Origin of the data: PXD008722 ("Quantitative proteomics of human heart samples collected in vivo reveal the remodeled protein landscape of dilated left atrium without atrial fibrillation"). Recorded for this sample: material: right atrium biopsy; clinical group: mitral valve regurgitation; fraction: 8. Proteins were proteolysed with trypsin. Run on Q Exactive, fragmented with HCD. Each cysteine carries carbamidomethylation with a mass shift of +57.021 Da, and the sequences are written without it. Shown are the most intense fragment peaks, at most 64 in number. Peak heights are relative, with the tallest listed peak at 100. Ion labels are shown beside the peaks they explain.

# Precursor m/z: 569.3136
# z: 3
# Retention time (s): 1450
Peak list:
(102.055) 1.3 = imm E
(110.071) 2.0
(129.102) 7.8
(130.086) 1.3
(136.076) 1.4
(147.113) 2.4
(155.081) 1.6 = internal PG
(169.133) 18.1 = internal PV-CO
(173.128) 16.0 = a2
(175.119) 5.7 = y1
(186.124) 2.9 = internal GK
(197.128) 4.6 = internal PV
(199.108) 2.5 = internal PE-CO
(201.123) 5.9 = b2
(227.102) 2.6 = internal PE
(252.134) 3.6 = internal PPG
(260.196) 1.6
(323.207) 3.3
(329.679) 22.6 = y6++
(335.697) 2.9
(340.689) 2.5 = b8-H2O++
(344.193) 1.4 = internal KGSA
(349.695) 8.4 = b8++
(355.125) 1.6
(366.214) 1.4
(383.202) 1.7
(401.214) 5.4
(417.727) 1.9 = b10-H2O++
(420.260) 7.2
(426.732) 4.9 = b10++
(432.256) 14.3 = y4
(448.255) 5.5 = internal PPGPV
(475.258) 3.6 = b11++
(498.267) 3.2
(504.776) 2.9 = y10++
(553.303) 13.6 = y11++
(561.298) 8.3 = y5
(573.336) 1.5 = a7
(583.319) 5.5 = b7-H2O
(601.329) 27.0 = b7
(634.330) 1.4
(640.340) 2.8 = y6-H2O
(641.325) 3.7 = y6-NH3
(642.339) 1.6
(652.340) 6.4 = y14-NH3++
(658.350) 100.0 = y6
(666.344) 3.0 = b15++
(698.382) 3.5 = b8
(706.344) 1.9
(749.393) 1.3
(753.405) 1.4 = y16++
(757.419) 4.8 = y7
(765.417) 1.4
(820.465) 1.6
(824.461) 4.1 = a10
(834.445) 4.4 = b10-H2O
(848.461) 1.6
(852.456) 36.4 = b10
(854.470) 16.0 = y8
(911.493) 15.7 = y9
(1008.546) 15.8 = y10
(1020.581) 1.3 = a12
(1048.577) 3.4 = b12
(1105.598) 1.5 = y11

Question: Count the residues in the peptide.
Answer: It has 18 residues.

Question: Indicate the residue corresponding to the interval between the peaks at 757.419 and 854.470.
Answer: A gap of 97.051 fits proline (P), residue mass 97.053.

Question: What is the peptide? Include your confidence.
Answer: {"SLGKGSAPPGPVPEGSIR": "confident, 99%"}

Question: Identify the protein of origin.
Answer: Glutathione S-transferase omega-1 (GSTO1, P78417), residues 8 to 25.

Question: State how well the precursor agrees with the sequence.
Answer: The m/z should be 569.3126 in theory, so the error is +1.8 ppm.

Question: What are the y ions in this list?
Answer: y1, y4, y5, y6, y7, y8, y9, y10, y11 and y16.

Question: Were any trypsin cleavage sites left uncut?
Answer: After K4; 1 in total.